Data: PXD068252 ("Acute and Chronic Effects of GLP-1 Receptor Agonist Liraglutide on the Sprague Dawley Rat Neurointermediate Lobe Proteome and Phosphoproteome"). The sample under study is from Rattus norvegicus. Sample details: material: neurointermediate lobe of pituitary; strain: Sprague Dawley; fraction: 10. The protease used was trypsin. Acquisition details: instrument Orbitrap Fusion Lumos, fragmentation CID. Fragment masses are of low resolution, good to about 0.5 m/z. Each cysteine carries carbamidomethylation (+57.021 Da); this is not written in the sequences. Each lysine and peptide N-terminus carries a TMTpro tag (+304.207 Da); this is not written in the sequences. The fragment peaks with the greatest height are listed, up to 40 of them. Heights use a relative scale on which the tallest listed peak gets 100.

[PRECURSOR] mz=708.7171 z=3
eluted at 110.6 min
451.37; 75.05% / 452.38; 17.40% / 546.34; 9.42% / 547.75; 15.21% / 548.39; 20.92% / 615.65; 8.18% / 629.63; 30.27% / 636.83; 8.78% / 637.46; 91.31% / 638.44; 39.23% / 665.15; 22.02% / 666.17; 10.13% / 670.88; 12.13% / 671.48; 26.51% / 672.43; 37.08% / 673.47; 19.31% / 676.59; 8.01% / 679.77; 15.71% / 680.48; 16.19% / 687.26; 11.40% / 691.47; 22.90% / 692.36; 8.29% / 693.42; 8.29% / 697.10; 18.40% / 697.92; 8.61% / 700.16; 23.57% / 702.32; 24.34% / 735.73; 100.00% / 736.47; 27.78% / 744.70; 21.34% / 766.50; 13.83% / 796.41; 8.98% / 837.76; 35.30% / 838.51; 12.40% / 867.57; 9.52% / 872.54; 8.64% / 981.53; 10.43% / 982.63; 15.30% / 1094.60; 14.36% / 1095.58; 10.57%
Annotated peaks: 451.37 -> y1; 637.46 -> y2; 766.50 -> y3; 867.57 -> y4; 672.43 -> b3; 981.53 -> b6; 1094.60 -> b7; 547.75 -> b7^2+; 629.63 -> b8^2+; 744.70 -> b10^2+; 837.76 -> b11^2+; 670.88 -> b9-H2O^2+; 735.73 -> b10-H2O^2+; 838.51 -> a5; 452.38 -> y1 isotope; 638.44 -> y2 isotope; 673.47 -> b3 isotope; 1095.58 -> b7 isotope
Putative peptide: GFYPPDIYTEWK
ID confidence: 99%
Calculated monoisotopic mass: 2123.1225 Da
Explained intensity: 63%
Bond coverage: 7 of 11